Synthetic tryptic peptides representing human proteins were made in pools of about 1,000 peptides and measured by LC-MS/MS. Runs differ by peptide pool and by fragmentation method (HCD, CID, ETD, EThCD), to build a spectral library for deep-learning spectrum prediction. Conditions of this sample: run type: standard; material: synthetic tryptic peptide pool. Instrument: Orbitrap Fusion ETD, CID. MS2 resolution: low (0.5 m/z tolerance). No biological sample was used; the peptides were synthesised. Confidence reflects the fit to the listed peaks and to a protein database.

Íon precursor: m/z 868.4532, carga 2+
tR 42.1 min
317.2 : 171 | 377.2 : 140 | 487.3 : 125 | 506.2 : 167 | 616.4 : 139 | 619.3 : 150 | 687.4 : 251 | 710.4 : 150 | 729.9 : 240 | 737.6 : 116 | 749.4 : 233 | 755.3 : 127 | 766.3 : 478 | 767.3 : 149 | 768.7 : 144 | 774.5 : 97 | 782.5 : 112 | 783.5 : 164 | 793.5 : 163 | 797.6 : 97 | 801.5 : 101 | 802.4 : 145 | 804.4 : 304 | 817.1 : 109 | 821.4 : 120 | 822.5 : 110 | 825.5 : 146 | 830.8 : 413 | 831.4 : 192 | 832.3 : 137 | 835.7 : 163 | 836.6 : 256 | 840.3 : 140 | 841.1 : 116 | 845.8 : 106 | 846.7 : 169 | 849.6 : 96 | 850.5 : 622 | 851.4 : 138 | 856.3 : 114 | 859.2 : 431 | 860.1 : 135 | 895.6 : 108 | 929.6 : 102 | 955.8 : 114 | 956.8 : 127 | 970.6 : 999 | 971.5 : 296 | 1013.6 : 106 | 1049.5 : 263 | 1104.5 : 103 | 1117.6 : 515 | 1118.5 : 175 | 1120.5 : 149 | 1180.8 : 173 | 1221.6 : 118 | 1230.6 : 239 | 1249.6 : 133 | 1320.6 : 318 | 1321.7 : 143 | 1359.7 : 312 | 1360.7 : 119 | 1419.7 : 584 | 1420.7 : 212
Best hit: NYVEIM[+15.9949]PSVAEGIKIG (99%)
PTMs: oxidation on M6; Chemical formula: C77H126N18O25S; Calculated mass: 1734.8862 Da; Precursor mass error: +3.2 ppm; Explained intensity: 53%; Bonds covered: 10 of 15; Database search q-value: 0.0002; Neutral mass: 1734.892 Da; Termini: one end was not made by the enzyme; Order taken from the database: N1-Y2, P7-V9, G12-I13, I15-G16
Annotated peaks:
317.2 : 171 (y3) | 377.2 : 140 (b3) | 487.3 : 125 (y5) | 506.2 : 167 (b4) | 616.4 : 139 (y6) | 619.3 : 150 (b5) | 687.4 : 251 (y7) | 710.4 : 150 (?) | 729.9 : 240 (y14 2+) | 737.6 : 116 (?) | 749.4 : 233 (b6-NH3) | 755.3 : 127 (?) | 766.3 : 478 (b6) | 767.3 : 149 (b6 iso1) | 768.7 : 144 (?) | 774.5 : 97 (b14 2+) | 782.5 : 112 (?) | 783.5 : 164 (?) | 793.5 : 163 (?) | 797.6 : 97 (?) | 801.5 : 101 (?) | 802.4 : 145 (?) | 804.4 : 304 (?) | 817.1 : 109 (?) | 821.4 : 120 (?) | 822.5 : 110 (?) | 825.5 : 146 (?) | 830.8 : 413 (?) | 831.4 : 192 (?) | 832.3 : 137 (?) | 835.7 : 163 (?) | 836.6 : 256 (?) | 840.3 : 140 (?) | 841.1 : 116 (?) | 845.8 : 106 (?) | 846.7 : 169 (?) | 849.6 : 96 (?) | 850.5 : 622 (?) | 851.4 : 138 (?) | 856.3 : 114 (?) | 859.2 : 431 (p-H2O 2+) | 860.1 : 135 (?) | 895.6 : 108 (?) | 929.6 : 102 (?) | 955.8 : 114 (?) | 956.8 : 127 (?) | 970.6 : 999 (y10) | 971.5 : 296 (y10 iso1) | 1013.6 : 106 (?) | 1049.5 : 263 (b9) | 1104.5 : 103 (?) | 1117.6 : 515 (y11) | 1118.5 : 175 (y11 iso1) | 1120.5 : 149 (b10) | 1180.8 : 173 (?) | 1221.6 : 118 (a11) | 1230.6 : 239 (y12) | 1249.6 : 133 (b11) | 1320.6 : 318 (?) | 1321.7 : 143 (?) | 1359.7 : 312 (y13) | 1360.7 : 119 (y13 iso1) | 1419.7 : 584 (b13) | 1420.7 : 212 (b13 iso1)